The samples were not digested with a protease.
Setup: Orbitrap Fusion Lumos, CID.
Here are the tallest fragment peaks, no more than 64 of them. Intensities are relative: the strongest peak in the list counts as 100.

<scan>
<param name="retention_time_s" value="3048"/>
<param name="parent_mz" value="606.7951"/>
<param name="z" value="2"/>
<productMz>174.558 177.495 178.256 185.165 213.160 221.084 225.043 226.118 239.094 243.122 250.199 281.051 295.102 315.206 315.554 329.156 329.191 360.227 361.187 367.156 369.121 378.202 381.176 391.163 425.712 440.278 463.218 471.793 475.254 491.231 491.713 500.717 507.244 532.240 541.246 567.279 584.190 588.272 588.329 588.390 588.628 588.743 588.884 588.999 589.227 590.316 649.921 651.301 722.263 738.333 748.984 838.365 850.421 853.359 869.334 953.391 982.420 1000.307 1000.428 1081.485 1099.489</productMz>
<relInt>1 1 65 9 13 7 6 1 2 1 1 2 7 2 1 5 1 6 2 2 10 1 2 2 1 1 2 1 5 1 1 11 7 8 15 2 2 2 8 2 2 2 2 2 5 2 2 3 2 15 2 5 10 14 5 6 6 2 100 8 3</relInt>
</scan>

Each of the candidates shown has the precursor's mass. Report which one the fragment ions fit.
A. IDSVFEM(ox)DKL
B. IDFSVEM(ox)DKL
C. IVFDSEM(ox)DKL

IVFDSEM(ox)DKL (C).

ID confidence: secure, 99%
Matched peaks: a2 at 185.165, b2 at 213.160, b3 at 360.227, int. M(ox)DK at 391.163, b4 at 475.254, y8-H2O²⁺ at 491.713, y8²⁺ at 500.717, b9-H2O²⁺ at 532.240, b9²⁺ at 541.246, y5 at 651.301, y6 at 738.333, b7 at 838.365, y7 at 853.359, b8 at 953.391, y8-H2O at 982.420, y8 at 1000.428, b9 at 1081.485, y9 at 1099.489